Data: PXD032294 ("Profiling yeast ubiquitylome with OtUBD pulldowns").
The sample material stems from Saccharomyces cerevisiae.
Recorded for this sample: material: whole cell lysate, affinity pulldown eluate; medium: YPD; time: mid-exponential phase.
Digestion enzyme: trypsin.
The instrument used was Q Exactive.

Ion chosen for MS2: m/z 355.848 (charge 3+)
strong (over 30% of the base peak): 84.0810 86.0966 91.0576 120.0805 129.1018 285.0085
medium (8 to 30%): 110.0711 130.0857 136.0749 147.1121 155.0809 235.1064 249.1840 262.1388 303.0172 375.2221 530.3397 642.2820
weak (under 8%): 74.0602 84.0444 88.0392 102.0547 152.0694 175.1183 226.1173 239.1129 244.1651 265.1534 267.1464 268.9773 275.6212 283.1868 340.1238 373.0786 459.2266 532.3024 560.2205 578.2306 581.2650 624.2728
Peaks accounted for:
84.08 imm(K-NH3)
129.10 y1-H2O
86.10 imm(L/I)
147.11 y1
110.07 imm(H)
130.09 y1-NH3
262.14 y2
375.22 y3
239.11 b2
74.06 y1²⁺
340.12 int HSD
578.23 b5
88.04 imm(D)
560.22 b5-H2O
Suggested sequence: THSDHIIDK [99%]
Molecular formula: C45H72N14O16 | Cleavages seen: 5 of 8 | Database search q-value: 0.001 | Taxon: Saccharomyces cerevisiae